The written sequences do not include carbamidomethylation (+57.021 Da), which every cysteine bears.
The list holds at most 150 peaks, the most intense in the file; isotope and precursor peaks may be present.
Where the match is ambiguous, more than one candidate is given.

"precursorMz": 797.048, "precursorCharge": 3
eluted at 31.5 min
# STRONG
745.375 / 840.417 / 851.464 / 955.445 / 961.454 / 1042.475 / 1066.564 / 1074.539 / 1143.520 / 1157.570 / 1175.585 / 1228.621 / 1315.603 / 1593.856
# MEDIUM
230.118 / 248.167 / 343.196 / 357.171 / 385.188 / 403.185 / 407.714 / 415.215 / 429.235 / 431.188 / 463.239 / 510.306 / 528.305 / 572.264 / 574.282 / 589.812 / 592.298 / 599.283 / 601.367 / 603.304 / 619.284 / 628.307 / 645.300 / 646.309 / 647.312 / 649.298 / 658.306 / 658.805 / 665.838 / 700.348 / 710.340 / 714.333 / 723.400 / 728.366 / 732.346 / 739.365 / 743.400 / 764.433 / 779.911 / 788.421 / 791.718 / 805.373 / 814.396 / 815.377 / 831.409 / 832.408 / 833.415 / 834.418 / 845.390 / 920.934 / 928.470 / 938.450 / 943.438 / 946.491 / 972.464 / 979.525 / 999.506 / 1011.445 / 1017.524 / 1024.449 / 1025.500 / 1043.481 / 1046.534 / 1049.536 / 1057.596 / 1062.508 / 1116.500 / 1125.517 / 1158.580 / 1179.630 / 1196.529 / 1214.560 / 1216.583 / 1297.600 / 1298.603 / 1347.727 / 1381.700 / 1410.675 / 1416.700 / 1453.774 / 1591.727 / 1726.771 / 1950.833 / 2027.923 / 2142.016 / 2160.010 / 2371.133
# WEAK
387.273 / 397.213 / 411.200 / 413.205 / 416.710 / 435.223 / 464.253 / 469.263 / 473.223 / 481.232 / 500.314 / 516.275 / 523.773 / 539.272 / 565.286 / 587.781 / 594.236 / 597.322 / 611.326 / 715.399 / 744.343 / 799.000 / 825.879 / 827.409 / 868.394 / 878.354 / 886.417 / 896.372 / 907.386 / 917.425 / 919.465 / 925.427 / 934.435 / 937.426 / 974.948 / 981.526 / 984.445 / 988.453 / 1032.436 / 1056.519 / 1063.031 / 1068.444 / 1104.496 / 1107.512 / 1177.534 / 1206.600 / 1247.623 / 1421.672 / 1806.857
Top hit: TQLSTDVSEITATSDTFETNTK [99%]
Chemical formula: C99H161N25O43; Monoisotopic mass: 2388.1180 Da; Share of listed intensity explained: 56%; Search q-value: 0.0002; Residues the ladder does not order: T1-Q2, S4-D6, E18-T19, N20-K22
Fragment annotation: 592.298 y5+, 739.365 y6+, 840.417 y7+, 955.445 y8+, 1042.475 y9+, 1143.520 y10+, 572.264 y10++, 1214.560 y11+, 1315.603 y12+, 658.306 y12++, 2160.010 y20+, 230.118 b2+, 343.196 b3+, 646.309 b6+, 745.375 b7+, 832.408 b8+, 961.454 b9+, 1074.539 b10+, 1175.585 b11+, 2027.923 b19+, 574.282 y5-H2O+, 937.426 y8-H2O+, 1024.449 y9-H2O+, 1125.517 y10-H2O+, 1196.529 y11-H2O+, 1297.600 y12-H2O+, 649.298 y12-H2O++, 1410.675 y13-H2O+, 920.934 y17-H2O++, 2142.016 y20-H2O+, 413.205 b4-NH3+, 628.307 b6-H2O+, 814.396 b8-H2O+, 815.377 b8-NH3+, 943.438 b9-H2O+, 1056.519 b10-H2O+, 1157.570 b11-H2O+, 1228.621 b12-H2O+, 1416.700 b14-H2O+, 1046.534 a10+, 403.185 internal STDV, 429.235 internal VSEI, 647.312 b6+ isotope, 1043.481 y9+ isotope, 1158.580 b11-H2O+ isotope, 1298.603 y12-H2O+ isotope
Apparently also in the isolation window: LVDSLSQSYDVIVR/2 at m/z 797.43, with 387.273 y3+, 528.305 b5+, 601.367 y5+, 743.400 b7+, 764.433 y6+, 851.464 y7+, 979.525 y8+, 1066.564 y9+, 1381.700 y12+

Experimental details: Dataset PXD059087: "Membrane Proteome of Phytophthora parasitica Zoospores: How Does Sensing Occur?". The sample was taken from Phytophthora nicotianae. The study asks which membrane proteins of Phytophthora parasitica zoospores could mediate environmental sensing, and whether they are polarized between flagella and cell body. Flagella and cell bodies were separated by vortexing, enriched for membrane proteins, gel-fractionated into bands and analysed by label-free LC-MS/MS in four biological replicates per fraction. Sample details: material: zoospore flagella membrane fraction; time: zoospore stage; medium: V8 liquid medium, then 2% water agar for 7 days, zoospores released in water; extract: membrane-enriched (Mem-PER), SDS-PAGE gel band in-gel tryptic digest. Proteins were digested with trypsin. Data were collected on timsTOF Pro.